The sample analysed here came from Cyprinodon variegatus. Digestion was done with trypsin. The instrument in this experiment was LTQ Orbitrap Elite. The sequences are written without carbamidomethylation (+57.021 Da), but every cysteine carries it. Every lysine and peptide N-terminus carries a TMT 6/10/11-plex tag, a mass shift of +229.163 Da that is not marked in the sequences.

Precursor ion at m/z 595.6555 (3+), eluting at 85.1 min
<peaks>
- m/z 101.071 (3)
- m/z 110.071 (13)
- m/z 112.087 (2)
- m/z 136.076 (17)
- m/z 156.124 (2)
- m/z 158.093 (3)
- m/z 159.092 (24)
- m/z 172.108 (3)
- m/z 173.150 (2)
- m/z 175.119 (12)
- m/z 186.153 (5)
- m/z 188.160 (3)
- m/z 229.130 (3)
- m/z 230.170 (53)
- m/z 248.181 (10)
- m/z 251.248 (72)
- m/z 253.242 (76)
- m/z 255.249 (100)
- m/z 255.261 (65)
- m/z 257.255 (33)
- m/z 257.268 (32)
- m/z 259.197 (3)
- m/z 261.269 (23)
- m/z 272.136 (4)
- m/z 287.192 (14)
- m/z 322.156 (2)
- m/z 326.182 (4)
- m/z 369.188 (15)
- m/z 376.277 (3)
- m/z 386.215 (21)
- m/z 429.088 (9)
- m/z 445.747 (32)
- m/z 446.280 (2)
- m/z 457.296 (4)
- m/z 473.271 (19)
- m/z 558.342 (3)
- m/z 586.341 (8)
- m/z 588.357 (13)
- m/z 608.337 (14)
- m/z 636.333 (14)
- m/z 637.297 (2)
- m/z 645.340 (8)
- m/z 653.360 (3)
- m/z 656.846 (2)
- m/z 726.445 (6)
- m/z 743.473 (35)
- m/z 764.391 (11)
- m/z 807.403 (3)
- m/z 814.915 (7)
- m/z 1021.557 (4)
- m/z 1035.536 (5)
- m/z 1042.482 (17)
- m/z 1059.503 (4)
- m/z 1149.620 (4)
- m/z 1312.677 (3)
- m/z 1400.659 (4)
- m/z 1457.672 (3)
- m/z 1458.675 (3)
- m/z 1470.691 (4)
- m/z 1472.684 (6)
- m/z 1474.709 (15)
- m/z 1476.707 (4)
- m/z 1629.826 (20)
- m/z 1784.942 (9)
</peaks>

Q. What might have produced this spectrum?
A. GWYQYDKPGGR, 99%

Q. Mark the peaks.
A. 101.071 -> imm(Q) | 112.087 -> imm(R-NH3) | 136.076 -> imm(Y) | 158.093 -> y1-NH3 | 159.092 -> imm(W) | 175.119 -> y1 | 230.170 -> cleaved tag | 259.197 -> a1 | 272.136 -> y3-NH3 | 287.192 -> b1 | 369.188 -> y4-NH3 | 386.215 -> y4 | 473.271 -> b2 | 608.337 -> a3 | 636.333 -> b3 | 656.846 -> y9^2+ | 726.445 -> y5-NH3 | 743.473 -> y5 | 764.391 -> b4 | 1021.557 -> y7 | 1042.482 -> b6 | 1149.620 -> y8 | 1312.677 -> y9 | 1784.942 -> precursor

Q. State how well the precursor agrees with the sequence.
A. The mass error is +2.0 ppm, as the calculated m/z is 595.6543.

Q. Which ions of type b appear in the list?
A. b1, b2, b3, b4 and b6.

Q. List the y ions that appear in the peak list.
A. y1, y4, y5, y7, y8 and y9.